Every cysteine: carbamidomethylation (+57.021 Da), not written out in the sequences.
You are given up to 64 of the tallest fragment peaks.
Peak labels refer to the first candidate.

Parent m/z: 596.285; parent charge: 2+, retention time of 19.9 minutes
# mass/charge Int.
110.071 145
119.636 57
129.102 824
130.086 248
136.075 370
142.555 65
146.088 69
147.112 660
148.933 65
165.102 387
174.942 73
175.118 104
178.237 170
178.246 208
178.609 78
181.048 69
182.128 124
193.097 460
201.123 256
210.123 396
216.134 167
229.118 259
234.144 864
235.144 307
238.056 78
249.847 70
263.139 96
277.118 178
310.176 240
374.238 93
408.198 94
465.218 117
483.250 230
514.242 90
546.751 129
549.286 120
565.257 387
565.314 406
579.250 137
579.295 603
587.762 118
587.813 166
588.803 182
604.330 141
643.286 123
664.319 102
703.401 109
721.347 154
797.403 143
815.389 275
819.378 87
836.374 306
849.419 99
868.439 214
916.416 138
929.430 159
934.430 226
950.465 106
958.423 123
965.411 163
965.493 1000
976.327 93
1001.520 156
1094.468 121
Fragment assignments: -
Possible sequences: no confident match

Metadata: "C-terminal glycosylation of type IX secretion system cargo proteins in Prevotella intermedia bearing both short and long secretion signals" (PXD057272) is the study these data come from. The sample originates from Prevotella intermedia ATCC 25611 = DSM 20706. Peptides were produced with trypsin as the protease. Tandem mass spectra were obtained on Orbitrap Fusion Lumos by means of HCD fragmentation.